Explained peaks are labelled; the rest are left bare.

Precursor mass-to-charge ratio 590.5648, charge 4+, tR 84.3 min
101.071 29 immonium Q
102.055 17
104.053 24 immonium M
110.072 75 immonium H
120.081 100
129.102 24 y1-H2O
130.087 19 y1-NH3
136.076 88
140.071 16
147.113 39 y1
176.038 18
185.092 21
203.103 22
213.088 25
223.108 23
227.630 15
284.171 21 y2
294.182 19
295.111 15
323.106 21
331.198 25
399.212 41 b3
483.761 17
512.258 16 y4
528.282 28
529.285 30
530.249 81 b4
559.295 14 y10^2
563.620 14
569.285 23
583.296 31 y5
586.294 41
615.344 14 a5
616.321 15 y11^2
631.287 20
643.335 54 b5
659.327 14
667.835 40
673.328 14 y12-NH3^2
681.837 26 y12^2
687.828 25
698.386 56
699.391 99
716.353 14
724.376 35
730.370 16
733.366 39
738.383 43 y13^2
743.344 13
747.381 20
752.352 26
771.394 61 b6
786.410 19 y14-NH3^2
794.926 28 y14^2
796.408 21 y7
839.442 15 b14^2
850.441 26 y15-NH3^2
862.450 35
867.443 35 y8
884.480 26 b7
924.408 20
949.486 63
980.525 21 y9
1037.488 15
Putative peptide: NRQMLQLLMNHLANVANNHK, high
Modifications: none; Chemical formula: C99H167N35O28S2; Calculated mass: 2358.2161 Da; Precursor mass error: +5.9 ppm; Backbone bonds with an ion: 16 of 19; Source protein: Rho GTPase-activating protein 26 (Arhgap26, Q6ZQ82); Residues: 500-519; Taxon: Mus musculus

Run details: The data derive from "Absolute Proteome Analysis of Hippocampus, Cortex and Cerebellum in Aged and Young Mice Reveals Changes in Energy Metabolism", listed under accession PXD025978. The sample was taken from Mus musculus. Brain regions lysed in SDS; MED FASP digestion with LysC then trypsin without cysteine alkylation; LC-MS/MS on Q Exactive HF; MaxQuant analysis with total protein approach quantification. Experimental condition: strain: C57BL/10J; extract: SDS lysate, MED FASP LysC and trypsin digest. Digestion was done with trypsin. MS instrument: Q Exactive HF | fragmentation: HCD.